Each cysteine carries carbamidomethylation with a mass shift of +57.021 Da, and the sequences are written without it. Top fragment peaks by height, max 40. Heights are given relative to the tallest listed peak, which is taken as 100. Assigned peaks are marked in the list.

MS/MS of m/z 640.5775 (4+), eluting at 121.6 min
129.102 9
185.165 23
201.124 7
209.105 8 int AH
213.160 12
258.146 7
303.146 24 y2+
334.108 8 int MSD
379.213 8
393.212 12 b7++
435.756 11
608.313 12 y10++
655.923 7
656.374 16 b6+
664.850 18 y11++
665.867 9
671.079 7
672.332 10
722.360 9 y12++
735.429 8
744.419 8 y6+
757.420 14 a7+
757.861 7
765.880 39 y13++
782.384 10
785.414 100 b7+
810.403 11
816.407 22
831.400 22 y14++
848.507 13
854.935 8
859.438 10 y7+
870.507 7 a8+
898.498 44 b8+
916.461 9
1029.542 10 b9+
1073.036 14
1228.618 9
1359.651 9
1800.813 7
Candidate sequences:
* IGTRVEEIMSDLNEIDRLTAHF (90%)
Molecular formula: C110H179N31O37S
Calculated monoisotopic mass: 2558.2799 Da
Precursor mass error: +0.4 ppm
Backbone bonds with an ion: 10 of 21
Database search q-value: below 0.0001
Source protein: Cleavage and polyadenylation specificity factor subunit 1 (LOC113499249, A0A7E5W4M1)
Species: Trichoplusia ni
Precursor neutral mass: 2558.281 Da
Order not fixed by the main ion series: I1-E6, N13-I15, R17-A20, H21-F22

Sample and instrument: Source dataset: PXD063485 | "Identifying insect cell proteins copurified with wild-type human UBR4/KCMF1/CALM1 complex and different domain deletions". Taxon: Trichoplusia ni. Sample conditions: strain: High Five cells; material: purified recombinant human UBR4/KCMF1/CALM1 complex with copurified insect proteins; extract: HisTrap affinity and size-exclusion purification. The digestion used trypsin. Mass spectrometer Orbitrap Exploris 480, fragmentation HCD.